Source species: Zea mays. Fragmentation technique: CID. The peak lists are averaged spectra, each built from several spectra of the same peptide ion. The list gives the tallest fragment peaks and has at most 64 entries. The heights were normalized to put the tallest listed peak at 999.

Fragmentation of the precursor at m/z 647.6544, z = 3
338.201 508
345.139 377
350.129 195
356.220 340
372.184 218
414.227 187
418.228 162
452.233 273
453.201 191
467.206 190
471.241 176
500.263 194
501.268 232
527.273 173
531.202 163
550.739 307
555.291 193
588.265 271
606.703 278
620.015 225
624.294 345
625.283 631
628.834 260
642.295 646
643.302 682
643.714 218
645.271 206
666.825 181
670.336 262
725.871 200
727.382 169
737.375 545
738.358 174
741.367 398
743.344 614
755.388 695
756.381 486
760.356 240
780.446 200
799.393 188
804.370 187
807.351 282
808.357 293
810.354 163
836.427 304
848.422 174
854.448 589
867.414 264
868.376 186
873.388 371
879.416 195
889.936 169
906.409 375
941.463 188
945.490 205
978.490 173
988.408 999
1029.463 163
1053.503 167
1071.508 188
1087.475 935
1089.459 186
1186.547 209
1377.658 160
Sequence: ELINGDLVVDDKDIGYY - 0.99
Elemental formula: C87H133N19O31
Theoretical neutral mass: 1939.9415 Da
Bonds covered: 7 of 16
Order not fixed by the main ion series: E1-G5, D11-G15
Marked peaks: 338.201 is b3-18 | 345.139 is y2 | 414.227 is int. KDIG | 527.273 is b5 | 624.294 is b6-18 | 642.295 is b6 | 727.382 is a7 | 737.375 is b7-18 | 738.358 is b7-17 | 755.388 is b7 | 756.381 is b7+i | 836.427 is b8-18 | 854.448 is b8 | 873.388 is y7 | 988.408 is y8 | 1087.475 is y9 | 1186.547 is y10